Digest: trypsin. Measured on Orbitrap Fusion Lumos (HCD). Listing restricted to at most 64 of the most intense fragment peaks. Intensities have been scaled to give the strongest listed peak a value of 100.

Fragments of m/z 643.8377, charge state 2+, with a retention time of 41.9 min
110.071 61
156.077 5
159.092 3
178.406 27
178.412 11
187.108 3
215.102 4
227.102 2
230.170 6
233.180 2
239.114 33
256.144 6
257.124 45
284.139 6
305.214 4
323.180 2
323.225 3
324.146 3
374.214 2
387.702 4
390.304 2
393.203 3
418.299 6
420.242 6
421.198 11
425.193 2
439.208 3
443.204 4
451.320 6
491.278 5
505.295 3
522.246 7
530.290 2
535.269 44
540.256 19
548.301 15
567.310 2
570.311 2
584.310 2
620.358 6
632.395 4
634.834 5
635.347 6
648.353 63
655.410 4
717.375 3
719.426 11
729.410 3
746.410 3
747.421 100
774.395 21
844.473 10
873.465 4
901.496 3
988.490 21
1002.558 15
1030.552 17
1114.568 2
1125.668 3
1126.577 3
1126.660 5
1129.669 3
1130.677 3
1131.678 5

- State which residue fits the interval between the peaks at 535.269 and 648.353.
  Spacing 113.084 -> leucine or isoleucine (L/I), residue mass 113.084.

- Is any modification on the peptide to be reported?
  Yes. On the peptide: a TMTpro tag on the N-terminus.

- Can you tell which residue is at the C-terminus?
  That is threonine (T).

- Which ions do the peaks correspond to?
  257.124 = y2 | 443.204 = y3 | 540.256 = y4 | 420.242 = b1 | 535.269 = b2 | 648.353 = b3 | 747.421 = b4 | 844.473 = b5 | 1030.552 = b6 | 584.310 = b7 2+ | 239.114 = y2-H2O | 425.193 = y3-H2O | 522.246 = y4-H2O | 729.410 = b4-H2O | 620.358 = a3 | 719.426 = a4 | 1002.558 = a6 | 634.834 = precursor-H2O 2+ | 256.144 = int. PW-CO | 284.139 = int. PW | 324.146 = int. WH | 421.198 = int. PWH | 110.071 = imm(H) | 159.092 = imm(W) | 305.214 = tag ion

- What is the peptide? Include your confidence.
    [TMTpro]-DDIVPWHT (prob. 99%)

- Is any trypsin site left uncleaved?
  No site was missed.

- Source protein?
  Palmitoyl-protein thioesterase ABHD10, mitochondrial (ABHD10, Q9NUJ1), residues 249 to 256.

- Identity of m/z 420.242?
  Peak at m/z 420.242, assigned b1: the first residue (D), charge 1+.

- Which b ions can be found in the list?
  b1, b2, b3, b4, b5, b6 and b7.